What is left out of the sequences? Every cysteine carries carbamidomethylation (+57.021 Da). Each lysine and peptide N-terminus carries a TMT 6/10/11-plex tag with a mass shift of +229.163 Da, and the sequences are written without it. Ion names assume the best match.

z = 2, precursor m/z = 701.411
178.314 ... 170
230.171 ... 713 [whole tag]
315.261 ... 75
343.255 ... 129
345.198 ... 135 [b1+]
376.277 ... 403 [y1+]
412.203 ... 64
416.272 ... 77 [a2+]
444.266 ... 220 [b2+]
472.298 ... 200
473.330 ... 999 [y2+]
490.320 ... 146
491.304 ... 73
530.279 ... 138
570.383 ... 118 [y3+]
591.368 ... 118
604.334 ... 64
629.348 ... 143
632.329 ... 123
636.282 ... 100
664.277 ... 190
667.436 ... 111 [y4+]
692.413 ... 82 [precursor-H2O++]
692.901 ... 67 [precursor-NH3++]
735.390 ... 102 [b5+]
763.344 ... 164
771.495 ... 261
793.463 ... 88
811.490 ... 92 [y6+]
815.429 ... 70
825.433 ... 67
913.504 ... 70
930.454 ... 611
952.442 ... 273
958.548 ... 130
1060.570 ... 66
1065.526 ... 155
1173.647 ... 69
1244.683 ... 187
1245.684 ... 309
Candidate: DVFSGPPPK [high]
Modifications: only the fixed ones | Chemical formula: C60[13C]8H106N12[15N]2O17 | Calculated monoisotopic mass: 1400.8069 Da | Share of listed intensity explained: 42% | Bonds covered: 7 of 8 | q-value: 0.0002 | Neutral mass: 1400.807 Da | Order taken from the database: S4-G5
Looks chimeric with: LECPAINK (2+), giving b2+ 472.298, y2+ 490.320, b3+ 632.329, y5+ 771.495, b6+ 913.504, y7+ 1060.570

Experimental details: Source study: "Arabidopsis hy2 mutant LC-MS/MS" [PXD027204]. The sample derives from Arabidopsis thaliana. Conditions of this sample: strain: Col-4; material: seedlings; genotype: wild type; medium: half-strength Murashige and Skoog, 1% sucrose, agar; fraction: 5. Cleavage enzyme: trypsin. Fragmentation was carried out by HCD, with Orbitrap Fusion Lumos as the instrument.